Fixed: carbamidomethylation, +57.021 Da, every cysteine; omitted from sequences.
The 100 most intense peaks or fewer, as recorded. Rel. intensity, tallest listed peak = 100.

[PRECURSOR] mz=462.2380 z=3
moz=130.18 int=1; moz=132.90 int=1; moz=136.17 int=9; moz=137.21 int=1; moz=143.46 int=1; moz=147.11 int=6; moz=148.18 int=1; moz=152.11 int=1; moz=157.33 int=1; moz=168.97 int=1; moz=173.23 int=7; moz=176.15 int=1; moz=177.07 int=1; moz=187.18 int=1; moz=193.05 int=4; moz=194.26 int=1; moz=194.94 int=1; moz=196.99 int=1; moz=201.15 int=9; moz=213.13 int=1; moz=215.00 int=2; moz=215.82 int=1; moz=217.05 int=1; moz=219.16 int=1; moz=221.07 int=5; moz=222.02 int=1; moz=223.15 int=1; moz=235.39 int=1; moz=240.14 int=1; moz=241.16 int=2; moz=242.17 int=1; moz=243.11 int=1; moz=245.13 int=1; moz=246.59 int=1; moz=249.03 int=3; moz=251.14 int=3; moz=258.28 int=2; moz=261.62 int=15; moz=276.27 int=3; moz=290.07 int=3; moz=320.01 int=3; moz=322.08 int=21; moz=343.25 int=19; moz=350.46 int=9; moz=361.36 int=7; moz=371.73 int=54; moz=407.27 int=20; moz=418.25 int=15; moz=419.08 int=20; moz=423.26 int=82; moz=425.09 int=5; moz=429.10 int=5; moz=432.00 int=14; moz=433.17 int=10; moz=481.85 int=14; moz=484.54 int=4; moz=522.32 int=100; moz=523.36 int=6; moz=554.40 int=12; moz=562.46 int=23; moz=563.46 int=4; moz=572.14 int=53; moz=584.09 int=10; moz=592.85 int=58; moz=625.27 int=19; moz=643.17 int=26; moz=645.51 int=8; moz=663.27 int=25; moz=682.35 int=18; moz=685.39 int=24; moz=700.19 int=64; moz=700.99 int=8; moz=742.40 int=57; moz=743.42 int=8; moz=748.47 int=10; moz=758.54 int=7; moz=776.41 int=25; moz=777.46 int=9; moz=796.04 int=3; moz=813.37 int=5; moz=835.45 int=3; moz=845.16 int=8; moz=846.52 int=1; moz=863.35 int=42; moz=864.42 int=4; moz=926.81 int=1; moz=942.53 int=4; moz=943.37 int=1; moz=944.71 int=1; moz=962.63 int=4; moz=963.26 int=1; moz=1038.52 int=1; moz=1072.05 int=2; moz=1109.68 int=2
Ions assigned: 136.17 = Y immonium | 147.11 = y1 | 173.23 = a2 | 201.15 = b2 | 261.62 = y4^2 | 276.27 = y2 | 322.08 = b6^2 | 343.25 = y5^2 | 350.46 = b7^2 | 371.73 = y6^2 | 407.27 = y7^2 | 423.26 = y3 | 425.09 = b4-H2O | 432.00 = b8^2 | 481.85 = b9^2 | 522.32 = y4 | 523.36 = y4 isotope | 554.40 = b5-H2O | 572.14 = b5 | 592.85 = y10^2 | 625.27 = b6-H2O | 643.17 = b6 | 682.35 = b7-H2O | 685.39 = y5 | 700.19 = b7 | 700.99 = b7 isotope | 742.40 = y6 | 743.42 = y6 isotope | 813.37 = y7 | 863.35 = b8 | 864.42 = b8 isotope | 942.53 = y8 | 943.37 = y8 isotope | 962.63 = b9
Plausible peptides: {"TVLEEAGYVFEK": "99%"}
Formula: C64H97N13O21; Calculated mass: 1383.6922 Da; Precursor mass error: -0.0 ppm; Intensity explained: 77%; Backbone bonds with an ion: 9 of 11; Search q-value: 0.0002; Protein match: Replication initiation factor RepA (repA, Q84BM6); Protein positions: 326-337; Precursor neutral mass: 1383.692 Da; Order not shown by the fragments: T1-V2, L3-E4

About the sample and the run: Sample species: Bacillus subtilis subsp. subtilis str. 168. The study looks for new ribosome rescue factors in Bacillus subtilis and identifies YlmH as a ribosome-associated quality control factor. Proteomics of anti-FLAG pull-downs (YlmH-FLAG, other tagged proteins and an untagged control) confirmed that YlmH co-purifies with 50S ribosomal subunit proteins. Recorded for this sample: strain: 168; material: cells; medium: LB; extract: anti-FLAG affinity pull-down, in-gel tryptic digest. Digestion: trypsin. Tandem mass spectra were obtained on Q Exactive Plus. Fragments were measured at unit resolution, so match them within 0.5 m/z.